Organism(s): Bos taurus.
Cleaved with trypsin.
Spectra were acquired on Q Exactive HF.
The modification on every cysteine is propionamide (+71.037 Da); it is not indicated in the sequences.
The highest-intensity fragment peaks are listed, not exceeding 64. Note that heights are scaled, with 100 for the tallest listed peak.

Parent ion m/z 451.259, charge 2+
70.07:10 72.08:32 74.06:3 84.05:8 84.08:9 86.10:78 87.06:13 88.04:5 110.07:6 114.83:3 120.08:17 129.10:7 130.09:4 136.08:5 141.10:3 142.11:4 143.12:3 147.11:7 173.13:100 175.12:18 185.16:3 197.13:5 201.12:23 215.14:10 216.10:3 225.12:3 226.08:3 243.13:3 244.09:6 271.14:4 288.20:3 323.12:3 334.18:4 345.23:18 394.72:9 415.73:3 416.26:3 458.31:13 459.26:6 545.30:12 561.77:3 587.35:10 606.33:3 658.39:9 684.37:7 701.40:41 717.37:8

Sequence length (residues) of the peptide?
8 residues long.

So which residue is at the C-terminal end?
The residue is arginine (R).

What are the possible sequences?
1. SLNELGLR (0.99)

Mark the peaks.
- imm E-H2O, 84.05
- imm L/I, 86.10
- imm N, 87.06
- a2, 173.13
- y1, 175.12
- b2, 201.12
- internal EL-CO, 215.14
- internal NE-CO, 216.10
- internal EL-H2O, 225.12
- internal NE-H2O, 226.08
- internal EL, 243.13
- internal NE, 244.09
- y2, 288.20
- y3, 345.23
- y4, 458.31
- y5, 587.35
- y6-NH3, 684.37
- y6, 701.40

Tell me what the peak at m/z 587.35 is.
At m/z 587.35: y5, corresponding to the last 5 residues (ELGLR), charge 1+.

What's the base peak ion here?
For m/z 173.13, the assignment is a2: the first 2 residues (SL), charge 1+, minus CO.